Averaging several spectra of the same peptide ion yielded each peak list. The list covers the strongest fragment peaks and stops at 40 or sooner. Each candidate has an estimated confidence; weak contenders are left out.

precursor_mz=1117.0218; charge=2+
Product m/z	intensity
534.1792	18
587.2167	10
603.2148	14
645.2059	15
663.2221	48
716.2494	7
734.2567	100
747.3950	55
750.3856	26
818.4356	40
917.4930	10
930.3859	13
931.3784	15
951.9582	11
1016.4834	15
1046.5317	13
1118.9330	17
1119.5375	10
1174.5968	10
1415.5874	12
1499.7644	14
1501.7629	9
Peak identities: {"534.1792": "b5", "645.2059": "b6-H2O", "663.2221": "b6", "716.2494": "b7-H2O", "734.2567": "b7", "747.3950": "y7", "750.3856": "y14 2+", "818.4356": "y8", "917.4930": "y9", "930.3859": "b9", "931.3784": "b9 iso1", "1046.5317": "y10", "1174.5968": "y11", "1415.5874": "b13", "1499.7644": "y14"}
Possible identities:
  SDEAMEAPVEQEVAPASTMIK (0.90)
Monoisotopic mass: 2232.0290 Da
Intensity explained: 82%
Backbone bonds with an ion: 9 of 20
Order taken from the database: S1-M5, P8-V9, P15-K21

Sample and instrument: Organism(s): Zea mays. Acquired with CID fragmentation.